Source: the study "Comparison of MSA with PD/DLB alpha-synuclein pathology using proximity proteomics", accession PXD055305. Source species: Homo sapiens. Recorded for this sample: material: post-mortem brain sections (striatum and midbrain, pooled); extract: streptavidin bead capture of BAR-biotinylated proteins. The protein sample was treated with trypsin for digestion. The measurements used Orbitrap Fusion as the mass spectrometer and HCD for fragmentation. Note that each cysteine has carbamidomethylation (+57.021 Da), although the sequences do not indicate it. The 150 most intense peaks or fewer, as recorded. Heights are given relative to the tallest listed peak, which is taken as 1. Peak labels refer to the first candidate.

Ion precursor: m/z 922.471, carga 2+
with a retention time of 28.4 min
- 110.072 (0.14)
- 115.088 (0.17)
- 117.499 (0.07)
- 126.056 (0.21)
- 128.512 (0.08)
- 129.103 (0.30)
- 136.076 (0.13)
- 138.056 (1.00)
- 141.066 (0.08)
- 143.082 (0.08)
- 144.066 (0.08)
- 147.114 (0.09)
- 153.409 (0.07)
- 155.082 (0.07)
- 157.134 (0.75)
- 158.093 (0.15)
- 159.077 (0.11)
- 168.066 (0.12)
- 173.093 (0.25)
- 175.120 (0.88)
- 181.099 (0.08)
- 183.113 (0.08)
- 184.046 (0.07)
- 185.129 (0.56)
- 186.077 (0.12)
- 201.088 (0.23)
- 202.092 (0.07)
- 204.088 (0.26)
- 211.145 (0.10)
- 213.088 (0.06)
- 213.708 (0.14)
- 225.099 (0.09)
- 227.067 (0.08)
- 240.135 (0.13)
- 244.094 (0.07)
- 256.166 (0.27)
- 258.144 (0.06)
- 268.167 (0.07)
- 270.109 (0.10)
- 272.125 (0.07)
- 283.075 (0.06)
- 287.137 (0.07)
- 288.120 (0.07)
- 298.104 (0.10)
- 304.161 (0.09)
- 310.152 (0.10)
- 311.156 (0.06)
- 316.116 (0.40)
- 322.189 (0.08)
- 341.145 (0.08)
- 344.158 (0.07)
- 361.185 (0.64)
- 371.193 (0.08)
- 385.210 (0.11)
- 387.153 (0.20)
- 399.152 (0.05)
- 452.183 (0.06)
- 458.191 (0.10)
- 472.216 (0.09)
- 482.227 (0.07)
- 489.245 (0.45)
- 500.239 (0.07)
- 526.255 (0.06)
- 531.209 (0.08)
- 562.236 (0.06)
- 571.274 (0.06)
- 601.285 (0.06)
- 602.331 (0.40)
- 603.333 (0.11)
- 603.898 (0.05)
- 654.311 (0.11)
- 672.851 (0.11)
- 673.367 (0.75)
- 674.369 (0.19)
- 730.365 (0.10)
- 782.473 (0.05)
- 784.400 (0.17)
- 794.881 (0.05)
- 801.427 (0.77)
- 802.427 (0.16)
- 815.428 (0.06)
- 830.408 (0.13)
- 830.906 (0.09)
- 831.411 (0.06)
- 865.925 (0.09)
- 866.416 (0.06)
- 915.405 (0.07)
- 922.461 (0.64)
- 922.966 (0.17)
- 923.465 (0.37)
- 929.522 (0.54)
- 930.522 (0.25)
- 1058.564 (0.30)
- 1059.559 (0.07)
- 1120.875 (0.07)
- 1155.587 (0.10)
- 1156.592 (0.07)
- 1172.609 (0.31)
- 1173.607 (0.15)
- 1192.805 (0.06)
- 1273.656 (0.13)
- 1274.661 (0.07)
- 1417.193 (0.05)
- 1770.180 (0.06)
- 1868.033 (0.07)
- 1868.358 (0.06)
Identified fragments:
175.120 y1
304.161 y2
361.185 y3
489.245 y4
602.331 y5
673.367 y6
801.427 y7
929.522 y8
1058.564 y9
1172.609 y10
1273.656 y11
672.851 y12(2+)
730.365 y13(2+)
794.881 y14(2+)
830.408 y15(2+)
865.925 y16(2+)
185.129 b2
256.166 b3
385.210 b4
500.239 b5
571.274 b6
915.405 b9
158.093 y1-NH3
287.137 y2-NH3
344.158 y3-NH3
472.216 y4-NH3
784.400 y7-NH3
1155.587 y10-NH3
482.227 b5-H2O
654.311 b7-H2O
157.134 a2
922.461 precursor(2+)
115.088 int. AA-CO
143.082 int. AA
155.082 int. AT-H2O
173.093 int. AT
201.088 int. AE
240.135 int. EK-H2O
244.094 int. NE
258.144 int. EK
270.109 int. DAT-H2O
272.125 int. AAE
288.120 int. DAT
298.104 int. AED-H2O
316.116 int. AED
387.153 int. AAED
202.092 int. AE 13C
603.333 y5 13C
674.369 y6 13C
802.427 y7 13C
830.906 y15(2+) 13C
831.411 y15(2+) 13C2
922.966 precursor(2+) 13C
923.465 precursor(2+) 13C2
930.522 y8 13C
1059.559 y9 13C
1156.592 y10-NH3 13C
1173.607 y10 13C
1274.661 y11 13C
Ranking: {"LAAEDATNEKQALQGER": 0.99}
Mods: none
Monoisotopic mass: 1842.9072 Da
Bonds covered: 16 of 16
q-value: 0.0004
Source protein: Neurofilament light polypeptide (NEFL, P07196)
Residues: 148-164